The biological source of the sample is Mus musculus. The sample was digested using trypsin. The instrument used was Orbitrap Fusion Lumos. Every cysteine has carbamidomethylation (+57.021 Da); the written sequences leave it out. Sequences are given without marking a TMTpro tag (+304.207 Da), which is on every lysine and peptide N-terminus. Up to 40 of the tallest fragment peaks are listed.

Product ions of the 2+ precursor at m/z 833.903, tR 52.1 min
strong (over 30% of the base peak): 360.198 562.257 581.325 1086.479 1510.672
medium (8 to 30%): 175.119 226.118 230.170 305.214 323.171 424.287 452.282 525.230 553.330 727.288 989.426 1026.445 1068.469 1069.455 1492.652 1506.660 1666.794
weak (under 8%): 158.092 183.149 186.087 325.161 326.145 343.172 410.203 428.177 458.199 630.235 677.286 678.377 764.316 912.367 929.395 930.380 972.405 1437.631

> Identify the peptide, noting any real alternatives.
- FEPPQSDSDGQR [high]

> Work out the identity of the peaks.
175.119,y1
360.198,y3
562.257,y5
677.286,y6
764.316,y7
989.426,y9
1086.479,y10
452.282,b1
581.325,b2
678.377,b3
158.092,y1-NH3
343.172,y3-NH3
458.199,y4-NH3
972.405,y9-NH3
1068.469,y10-H2O
1069.455,y10-NH3
424.287,a1
553.330,a2
1666.794,parent
186.087,int GQ
226.118,int PQ
323.171,int PPQ
410.203,int PPQS
428.177,int PQSD
525.230,int PPQSD
630.235,int PQSDSD
305.214,whole tag

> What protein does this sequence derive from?
U2 snRNP-associated SURP motif-containing protein (U2surp, Q6NV83), residues 231 to 242.

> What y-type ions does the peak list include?
y1, y3, y5, y6, y7, y9 and y10.